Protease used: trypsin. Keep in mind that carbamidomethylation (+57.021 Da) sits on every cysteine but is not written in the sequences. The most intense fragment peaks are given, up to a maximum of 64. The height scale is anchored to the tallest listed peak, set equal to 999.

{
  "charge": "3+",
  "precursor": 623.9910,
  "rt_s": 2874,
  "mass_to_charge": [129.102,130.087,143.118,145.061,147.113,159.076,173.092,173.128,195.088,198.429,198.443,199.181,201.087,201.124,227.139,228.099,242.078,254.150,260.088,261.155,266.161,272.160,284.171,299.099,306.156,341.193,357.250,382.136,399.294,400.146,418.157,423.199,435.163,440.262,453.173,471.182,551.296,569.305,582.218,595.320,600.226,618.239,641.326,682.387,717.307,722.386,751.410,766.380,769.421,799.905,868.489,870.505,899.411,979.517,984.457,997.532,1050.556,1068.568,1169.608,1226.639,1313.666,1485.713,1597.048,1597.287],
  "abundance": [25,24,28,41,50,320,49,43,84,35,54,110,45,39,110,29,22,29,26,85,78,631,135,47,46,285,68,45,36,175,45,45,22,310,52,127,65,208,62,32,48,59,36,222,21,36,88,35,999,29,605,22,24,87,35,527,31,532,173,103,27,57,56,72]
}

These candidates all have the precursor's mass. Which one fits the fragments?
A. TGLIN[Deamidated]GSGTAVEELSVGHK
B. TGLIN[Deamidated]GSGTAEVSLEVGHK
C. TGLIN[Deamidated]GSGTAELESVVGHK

The answer is B. Number of matched b and y ions: 14 for A, 17 for B and 14 for C.

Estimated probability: 95%
Fragment matches:
129.102	y1-H2O
130.087	y1-NH3
145.061	internal GS
147.113	y1
159.076	b2
173.092	internal TA
173.128	internal SL-CO
195.088	internal GH
201.087	internal AE
201.124	internal SL
242.078	internal N[Deamidated]GS-H2O
254.150	b3-H2O
260.088	internal N[Deamidated]GS
266.161	y2-H2O
272.160	b3
284.171	y2
341.193	y3
423.199	internal EVGH
440.262	y4
551.296	y5-H2O
569.305	y5
682.387	y6
751.410	y7-H2O
769.421	y7
799.905	y16++
868.489	y8
979.517	y9-H2O
984.457	b11-H2O
997.532	y9
1050.556	y10-H2O
1068.568	y10
1169.608	y11
1226.639	y12
1313.666	y13
1485.713	y15